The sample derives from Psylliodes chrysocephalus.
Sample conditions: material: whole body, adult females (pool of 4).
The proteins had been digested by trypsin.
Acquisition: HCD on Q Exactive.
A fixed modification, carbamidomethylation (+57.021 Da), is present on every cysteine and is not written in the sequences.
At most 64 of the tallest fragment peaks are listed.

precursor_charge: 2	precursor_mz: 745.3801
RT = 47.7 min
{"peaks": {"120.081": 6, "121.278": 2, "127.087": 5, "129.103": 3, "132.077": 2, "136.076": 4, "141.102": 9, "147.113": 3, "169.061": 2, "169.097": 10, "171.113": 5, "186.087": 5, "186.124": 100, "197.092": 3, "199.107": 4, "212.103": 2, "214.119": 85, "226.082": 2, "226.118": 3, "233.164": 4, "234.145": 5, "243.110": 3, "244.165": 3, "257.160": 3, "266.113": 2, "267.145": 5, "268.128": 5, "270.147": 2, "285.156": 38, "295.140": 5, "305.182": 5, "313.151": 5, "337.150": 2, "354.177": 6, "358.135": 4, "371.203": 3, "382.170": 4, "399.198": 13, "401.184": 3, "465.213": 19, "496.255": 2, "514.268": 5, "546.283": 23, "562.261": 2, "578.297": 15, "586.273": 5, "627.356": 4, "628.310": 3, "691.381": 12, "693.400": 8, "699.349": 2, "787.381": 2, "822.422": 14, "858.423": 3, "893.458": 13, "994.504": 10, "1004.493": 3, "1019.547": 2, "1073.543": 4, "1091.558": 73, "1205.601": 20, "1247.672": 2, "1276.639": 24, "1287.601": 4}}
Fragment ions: [(129.103, "y1-H2O+"), (147.113, "y1+"), (171.113, "int. VA"), (186.087, "int. AN"), (186.124, "a2+"), (197.092, "b2-NH3+"), (199.107, "int. PT"), (212.103, "int. NP"), (214.119, "b2+"), (234.145, "y2+"), (257.160, "a3+"), (267.145, "b3-H2O+"), (268.128, "b3-NH3+"), (270.147, "int. PTA"), (285.156, "b3+"), (295.140, "int. NPT-H2O"), (305.182, "y3+"), (313.151, "int. NPT"), (371.203, "a4+"), (382.170, "b4-NH3+"), (399.198, "b4+"), (401.184, "int. PTAM"), (465.213, "y4+"), (496.255, "b5+"), (514.268, "int. PTAML"), (546.283, "y10++"), (578.297, "y5+"), (627.356, "int. PTAMLL"), (691.381, "y6+"), (822.422, "y7+"), (893.458, "y8+"), (994.504, "y9+"), (1073.543, "y10-H2O+"), (1091.558, "y10+"), (1205.601, "y11+"), (1276.639, "y12+")]
Call: NVANPTAMLLCASK - confident, 99%
Modified residues: only the fixed ones | Chemical formula: C62H108N18O20S2 | Mass error: +1.9 ppm | Intensity explained: 84% | Bond coverage: 12 of 13 | Protein: Isopropylmalate dehydrogenase-like domain-containing protein (PSYICH_LOCUS6603, A0A9P0CSI2) | Position in protein: 542-555 | Taxon: Psylliodes chrysocephalus | Residues the ladder does not order: N1-V2